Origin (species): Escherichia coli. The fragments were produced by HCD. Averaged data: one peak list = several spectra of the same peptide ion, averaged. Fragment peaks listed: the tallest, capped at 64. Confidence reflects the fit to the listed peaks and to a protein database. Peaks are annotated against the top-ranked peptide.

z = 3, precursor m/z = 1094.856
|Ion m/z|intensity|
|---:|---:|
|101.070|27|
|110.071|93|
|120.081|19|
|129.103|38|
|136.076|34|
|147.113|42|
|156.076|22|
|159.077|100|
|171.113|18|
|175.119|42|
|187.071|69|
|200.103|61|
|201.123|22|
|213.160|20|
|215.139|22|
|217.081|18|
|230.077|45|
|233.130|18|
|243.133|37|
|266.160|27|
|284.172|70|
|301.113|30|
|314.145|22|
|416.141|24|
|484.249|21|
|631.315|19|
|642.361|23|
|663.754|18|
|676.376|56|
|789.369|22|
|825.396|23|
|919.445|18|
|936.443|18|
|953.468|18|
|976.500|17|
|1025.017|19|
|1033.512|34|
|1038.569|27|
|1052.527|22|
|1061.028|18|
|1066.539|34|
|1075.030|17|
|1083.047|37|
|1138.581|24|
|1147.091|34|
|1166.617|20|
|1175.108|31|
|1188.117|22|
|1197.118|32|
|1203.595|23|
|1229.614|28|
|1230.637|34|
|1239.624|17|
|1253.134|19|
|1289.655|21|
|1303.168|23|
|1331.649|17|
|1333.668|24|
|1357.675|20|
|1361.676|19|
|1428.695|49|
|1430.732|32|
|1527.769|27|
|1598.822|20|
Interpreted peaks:
159.077: a2
110.071: imm. H
284.172: y2
187.071: b2
147.113: y1
129.103: y1-H2O
1066.539: y9
1430.732: y12
301.113: b3
266.160: y2-H2O
101.070: imm. Q
416.141: b4
1203.595: y10
1303.168: y23-NH3++
825.396: y7
484.249: y4
631.315: y5
120.081: imm. F
953.468: y8
936.443: y8-NH3
Leading candidate: DANDTGSTEVQVALLTAQINHLQGHFAEHK + a potassium ion in place of a proton (+37.956 Da) (site open) - 90%
Source protein: Small ribosomal subunit protein uS15 (rpsO, P0ADZ4) | Position in protein: 18-47